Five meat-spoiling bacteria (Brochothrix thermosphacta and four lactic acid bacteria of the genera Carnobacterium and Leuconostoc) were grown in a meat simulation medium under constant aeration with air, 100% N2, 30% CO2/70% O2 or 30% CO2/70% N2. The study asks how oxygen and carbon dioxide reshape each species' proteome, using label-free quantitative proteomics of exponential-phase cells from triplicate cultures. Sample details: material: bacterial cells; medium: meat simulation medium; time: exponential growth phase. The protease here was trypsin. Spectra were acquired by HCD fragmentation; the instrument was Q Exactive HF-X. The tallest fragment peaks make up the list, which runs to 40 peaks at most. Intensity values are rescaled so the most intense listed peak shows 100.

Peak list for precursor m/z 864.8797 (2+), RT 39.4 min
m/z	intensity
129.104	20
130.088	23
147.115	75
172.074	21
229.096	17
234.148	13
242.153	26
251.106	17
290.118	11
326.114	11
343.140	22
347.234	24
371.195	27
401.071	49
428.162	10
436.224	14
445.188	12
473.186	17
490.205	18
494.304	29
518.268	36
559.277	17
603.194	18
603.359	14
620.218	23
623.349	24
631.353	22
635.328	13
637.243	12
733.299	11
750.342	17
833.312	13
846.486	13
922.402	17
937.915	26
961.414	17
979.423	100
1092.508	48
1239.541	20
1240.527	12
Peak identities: 129.104 [y1-H2O], 130.088 [y1-NH3], 147.115 [y1], 172.074 [b2], 229.096 [b3], 290.118 [internal-AW(+31.99)], 326.114 [b4-NH3], 343.140 [b4], 436.224 [y3], 473.186 [b5-NH3], 490.205 [b5], 620.218 [b6-NH3], 635.328 [y5], 637.243 [b6], 733.299 [b7-NH3], 750.342 [y6], 922.402 [y8], 961.414 [y9-H2O], 979.423 [y9], 1092.508 [y10], 1239.541 [y11]
Proposed peptide: NGGNFM(+15.99)IGGDDAQAW(+31.99)K
Match confidence: fairly confident, 90%
Molecular formula: C72H105N21O27S | Calculated mass: 1727.7209 Da | Mass error: +13.8 ppm | Bond coverage: 11 of 15 | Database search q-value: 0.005 | Source protein: Decarboxylating 6-phosphogluconate dehydrogenase (gnd, A0AB35G114) | Residues: 131-146 | Organism: Leuconostoc gelidum | Residues whose order the peaks leave open: N1-G2, G9-D10, A12-Q13, A14-W15